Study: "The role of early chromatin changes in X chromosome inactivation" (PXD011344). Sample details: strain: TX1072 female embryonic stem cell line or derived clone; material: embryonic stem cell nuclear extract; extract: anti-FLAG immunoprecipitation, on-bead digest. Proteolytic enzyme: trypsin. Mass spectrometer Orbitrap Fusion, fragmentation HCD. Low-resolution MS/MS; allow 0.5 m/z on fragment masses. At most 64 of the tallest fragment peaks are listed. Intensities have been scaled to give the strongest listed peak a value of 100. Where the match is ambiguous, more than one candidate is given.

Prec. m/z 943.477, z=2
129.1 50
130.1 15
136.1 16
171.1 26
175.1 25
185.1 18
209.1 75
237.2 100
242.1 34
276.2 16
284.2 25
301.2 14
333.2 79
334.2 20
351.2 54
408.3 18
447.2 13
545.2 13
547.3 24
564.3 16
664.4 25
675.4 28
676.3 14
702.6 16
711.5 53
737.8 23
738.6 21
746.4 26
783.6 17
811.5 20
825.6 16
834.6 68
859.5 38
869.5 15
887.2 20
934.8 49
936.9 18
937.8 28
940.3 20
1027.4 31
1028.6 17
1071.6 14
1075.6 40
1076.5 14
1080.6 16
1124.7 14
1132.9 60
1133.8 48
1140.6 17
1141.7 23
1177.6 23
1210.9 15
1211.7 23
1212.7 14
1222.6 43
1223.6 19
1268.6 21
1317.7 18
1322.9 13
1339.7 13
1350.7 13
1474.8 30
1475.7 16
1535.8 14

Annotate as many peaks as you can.
y6 at 664.4, y7 at 811.5, y8 at 940.3, y9 at 1027.4, y10 at 1140.6, y11 at 1211.7, y12 at 1339.7, y14 at 1535.8, b2 at 237.2, b3 at 351.2, b5 at 547.3, b6 at 675.4, b7 at 746.4, b8 at 859.5, b10 at 1075.6, b11 at 1222.6, b12 at 1350.7, b13++ at 711.5, b15++ at 834.6, y4-H2O at 447.2, b3-H2O at 333.2, a2 at 209.1, y15++ or b15-H2O++ at 825.6, precursor-H2O++ at 934.8, b6 M+1 at 676.3, y9 M+1 at 1028.6, b10 M+1 at 1076.5, y11 M+1 at 1212.7, b11 M+1 at 1223.6

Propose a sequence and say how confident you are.
HVNPVQALSEFKAMDSI
Est. probability: 0.99

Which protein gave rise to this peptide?
Catenin alpha-1 (Ctnna1, P26231), residues 890 to 906.

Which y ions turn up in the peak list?
y6, y7, y8, y9, y10, y11, y12 and y14.